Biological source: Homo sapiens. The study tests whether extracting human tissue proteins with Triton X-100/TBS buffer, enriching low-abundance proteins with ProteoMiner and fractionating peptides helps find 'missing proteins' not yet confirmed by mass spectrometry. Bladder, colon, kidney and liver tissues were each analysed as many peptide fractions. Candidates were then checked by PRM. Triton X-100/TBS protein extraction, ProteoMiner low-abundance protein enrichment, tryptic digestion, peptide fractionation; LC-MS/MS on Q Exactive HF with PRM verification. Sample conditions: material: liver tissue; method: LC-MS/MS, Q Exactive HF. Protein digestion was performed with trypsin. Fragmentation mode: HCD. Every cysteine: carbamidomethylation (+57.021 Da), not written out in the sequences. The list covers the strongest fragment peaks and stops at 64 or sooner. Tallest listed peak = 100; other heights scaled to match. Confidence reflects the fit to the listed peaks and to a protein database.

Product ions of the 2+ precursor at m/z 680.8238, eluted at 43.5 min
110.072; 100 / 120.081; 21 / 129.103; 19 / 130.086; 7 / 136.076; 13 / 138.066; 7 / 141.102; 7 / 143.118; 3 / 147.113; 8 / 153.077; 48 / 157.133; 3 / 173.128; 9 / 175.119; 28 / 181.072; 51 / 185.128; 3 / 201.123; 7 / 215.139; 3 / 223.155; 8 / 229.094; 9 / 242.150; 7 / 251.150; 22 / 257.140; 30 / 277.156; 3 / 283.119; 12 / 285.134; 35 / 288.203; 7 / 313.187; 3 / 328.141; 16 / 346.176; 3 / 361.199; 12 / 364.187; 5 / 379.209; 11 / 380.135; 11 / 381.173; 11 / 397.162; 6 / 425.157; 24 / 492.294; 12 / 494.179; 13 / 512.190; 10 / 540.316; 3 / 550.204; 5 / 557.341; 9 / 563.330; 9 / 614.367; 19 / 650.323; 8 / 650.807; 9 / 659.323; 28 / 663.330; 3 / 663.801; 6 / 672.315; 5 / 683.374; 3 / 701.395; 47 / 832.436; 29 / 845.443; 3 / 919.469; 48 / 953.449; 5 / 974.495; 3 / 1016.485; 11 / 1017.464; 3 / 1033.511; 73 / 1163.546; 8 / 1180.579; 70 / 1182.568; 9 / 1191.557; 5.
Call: [+43.0058]-HFNSMSGPATLR (prob. 0.99)
Formula: C57H89N19O18S; Theoretical neutral mass: 1359.6354 Da; Precursor mass error: -1.7 ppm; Backbone bonds with an ion: 9 of 11
Annotation: immonium H 110.072 | y10 1033.511 | y11 1180.579 | b1 181.072 | a1 153.077 | y9 919.469 | y7 701.395 | y8 832.436 | y1 175.119 | b3-NH3 425.157 | immonium F 120.081 | y6 614.367 | b2 328.141 | y10-NH3 1016.485 | b4-NH3 512.190 | y5 557.341 | y11-NH3 1163.546 | y2 288.203 | prec-NH3 2+ 672.315 | internal-TL 215.139 | y5-NH3 540.316